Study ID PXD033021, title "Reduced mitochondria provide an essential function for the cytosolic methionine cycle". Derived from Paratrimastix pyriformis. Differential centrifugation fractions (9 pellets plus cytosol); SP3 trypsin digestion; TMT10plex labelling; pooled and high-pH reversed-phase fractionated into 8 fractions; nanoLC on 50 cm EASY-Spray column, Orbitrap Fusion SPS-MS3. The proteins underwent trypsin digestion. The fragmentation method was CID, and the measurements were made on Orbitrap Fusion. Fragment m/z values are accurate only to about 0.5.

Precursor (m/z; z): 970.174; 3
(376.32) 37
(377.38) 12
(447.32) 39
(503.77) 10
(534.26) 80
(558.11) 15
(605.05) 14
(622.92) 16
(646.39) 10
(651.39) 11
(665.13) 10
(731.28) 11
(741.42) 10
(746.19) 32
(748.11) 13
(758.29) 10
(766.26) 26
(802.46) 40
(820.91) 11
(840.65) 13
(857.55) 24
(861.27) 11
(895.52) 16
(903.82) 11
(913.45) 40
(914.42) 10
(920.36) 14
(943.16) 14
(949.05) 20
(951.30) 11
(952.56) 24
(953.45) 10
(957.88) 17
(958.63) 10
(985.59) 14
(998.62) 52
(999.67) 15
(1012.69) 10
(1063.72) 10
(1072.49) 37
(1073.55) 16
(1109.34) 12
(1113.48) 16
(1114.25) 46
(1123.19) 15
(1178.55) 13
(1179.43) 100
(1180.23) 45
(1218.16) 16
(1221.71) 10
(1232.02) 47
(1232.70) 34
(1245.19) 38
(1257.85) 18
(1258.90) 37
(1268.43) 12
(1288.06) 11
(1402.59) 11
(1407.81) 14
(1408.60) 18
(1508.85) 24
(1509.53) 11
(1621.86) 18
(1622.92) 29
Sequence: [TMT6plex]-SIQSIVQQMYTLC[Carbamidomethyl]DVFTMSAK[TMT6plex]
Conf.: high
Close rivals: none in contention
Modified residues: a TMT 6/10/11-plex tag on the N-terminus, carbamidomethylation on C13 and a TMT 6/10/11-plex tag on K21 | Formula: C122[13C]8H212N28[15N]2O38S3 | Calculated monoisotopic mass: 2907.4950 Da | Protein's organism: Paratrimastix pyriformis
Annotation: y1+ = 376.32; y1+ isotope = 377.38; y2+ = 447.32; y3+ = 534.26; b5-NH3+ = 741.42; b11-H2O++ = 746.19; b12-H2O++ = 802.46; b6+ = 857.55; y6-H2O+ = 895.52; y6+ = 913.45; y6+ isotope = 914.42; b14++ = 949.05; b7+ = 985.59; b15++ = 998.62; y7+ = 1012.69; b16++ = 1072.49; b19++ = 1232.02; b10+ = 1407.81; b11+ = 1508.85; b12+ = 1621.86